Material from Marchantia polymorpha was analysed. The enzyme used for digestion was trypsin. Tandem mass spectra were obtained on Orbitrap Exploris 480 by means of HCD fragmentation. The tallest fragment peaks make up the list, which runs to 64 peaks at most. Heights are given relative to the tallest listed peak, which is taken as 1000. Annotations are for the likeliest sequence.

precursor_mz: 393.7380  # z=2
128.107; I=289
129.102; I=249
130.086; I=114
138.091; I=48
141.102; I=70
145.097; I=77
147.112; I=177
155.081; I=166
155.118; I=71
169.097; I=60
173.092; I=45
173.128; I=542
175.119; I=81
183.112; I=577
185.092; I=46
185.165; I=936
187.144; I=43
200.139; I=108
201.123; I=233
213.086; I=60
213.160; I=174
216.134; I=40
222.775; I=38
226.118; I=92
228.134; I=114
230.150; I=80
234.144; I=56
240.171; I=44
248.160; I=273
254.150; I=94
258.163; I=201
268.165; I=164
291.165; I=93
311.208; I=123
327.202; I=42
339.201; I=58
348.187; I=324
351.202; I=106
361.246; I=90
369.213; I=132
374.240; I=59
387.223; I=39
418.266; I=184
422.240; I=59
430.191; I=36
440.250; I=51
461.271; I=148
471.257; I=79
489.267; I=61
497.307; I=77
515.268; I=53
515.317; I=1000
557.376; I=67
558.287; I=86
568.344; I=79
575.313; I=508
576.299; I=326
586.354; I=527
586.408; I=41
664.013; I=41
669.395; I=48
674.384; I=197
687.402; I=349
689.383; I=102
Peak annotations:
y1: 147.11
y2: 248.16
y3: 361.25
y4: 418.27
y5: 515.32
y5^2: 258.16
y6: 586.35
y7: 687.40
b2: 201.12
b4: 369.21
y1-H2O: 129.10
y1-NH3: 130.09
y2-H2O: 230.15
y5-H2O: 497.31
y6-H2O: 568.34
y7-H2O: 669.40
b2-H2O: 183.11
b3-H2O: 254.15
b4-H2O: 351.20
a2: 173.13
internal AP-CO: 141.10
internal TA-CO: 145.10
internal PG: 155.08
internal AP: 169.10
internal TA: 173.09
internal APG: 226.12
internal PGL: 268.17
internal APGL: 339.20
Top hit: VTAPGLTK (confidence 0.99)
Mods: none | Monoisotopic mass: 785.4647 Da | Error: -4.1 ppm | Share of listed intensity explained: 56% | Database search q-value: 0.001 | Order taken from the database: none